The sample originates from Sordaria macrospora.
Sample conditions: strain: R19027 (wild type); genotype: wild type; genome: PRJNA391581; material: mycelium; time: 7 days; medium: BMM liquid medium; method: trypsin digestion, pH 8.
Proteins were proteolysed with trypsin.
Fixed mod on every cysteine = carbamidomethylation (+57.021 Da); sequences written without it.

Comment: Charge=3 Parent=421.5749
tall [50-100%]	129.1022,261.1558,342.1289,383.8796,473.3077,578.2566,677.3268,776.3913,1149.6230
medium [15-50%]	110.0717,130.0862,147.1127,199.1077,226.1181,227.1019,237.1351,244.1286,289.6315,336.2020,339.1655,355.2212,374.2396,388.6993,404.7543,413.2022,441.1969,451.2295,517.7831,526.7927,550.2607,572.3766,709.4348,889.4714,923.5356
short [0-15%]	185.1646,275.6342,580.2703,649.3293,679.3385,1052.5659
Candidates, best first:
1. IPEDVHVVINK [0.99]
Chemical formula: C57H95N15O17
Intensity explained: 80%
Bonds covered: 10 of 10
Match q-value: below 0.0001
Protein: Lon protease homolog, mitochondrial (PIM1, A0A8S9A5D7)
Species: Sordaria macrospora
Order taken from the database: none
Interpreted peaks:
ion	m/z
Imm-H	110.07
y1-H2O	129.10
y1-NH3	130.09
y1	147.11
int(PE-CO)	199.11
int(PE)	227.10
int(VH)	237.14
y2-NH3	244.13
y2	261.16
int(VHV)	336.20
int(PED)	342.13
y6²⁺	355.22
y3	374.24
y10³⁺	383.88
y7²⁺	404.75
int(PEDV)	441.20
int(DVHV)	451.23
y4	473.31
y9-H2O²⁺	517.78
y9²⁺	526.79
y5	572.38
int(PEDVH)	578.26
int(PEDVHV)	677.33
y6	709.43
b8	889.47
y8	923.54
y9	1052.57
y10	1149.62